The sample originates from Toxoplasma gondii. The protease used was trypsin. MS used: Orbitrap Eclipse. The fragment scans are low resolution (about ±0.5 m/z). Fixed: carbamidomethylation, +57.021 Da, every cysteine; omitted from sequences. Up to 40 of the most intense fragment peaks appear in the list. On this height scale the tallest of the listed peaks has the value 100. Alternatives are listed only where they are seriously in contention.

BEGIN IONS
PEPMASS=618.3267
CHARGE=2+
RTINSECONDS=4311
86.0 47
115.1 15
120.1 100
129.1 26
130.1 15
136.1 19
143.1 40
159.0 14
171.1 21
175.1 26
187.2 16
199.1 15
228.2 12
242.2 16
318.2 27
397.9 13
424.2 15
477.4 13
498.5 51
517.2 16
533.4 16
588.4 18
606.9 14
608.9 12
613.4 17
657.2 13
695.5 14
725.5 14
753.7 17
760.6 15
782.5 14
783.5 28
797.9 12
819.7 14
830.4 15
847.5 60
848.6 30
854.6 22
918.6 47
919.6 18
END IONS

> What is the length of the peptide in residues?
11 residues in total.

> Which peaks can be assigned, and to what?
y1 +R at 175.1, y4 +PLL at 498.5, y5 +D at 613.4, y6 +M(ox) at 760.6, y7 +S at 847.5, y8 +A at 918.6, y9(2+) +F at 533.4, b2 +GL at 171.1, b3 +F at 318.2, y7-17 at 830.4, a2 at 143.1, immonium L/I at 86.0, immonium F at 120.1, y7+i at 848.6, y8+i at 919.6

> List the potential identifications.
{"GLFASM(ox)DPLLR": 0.99}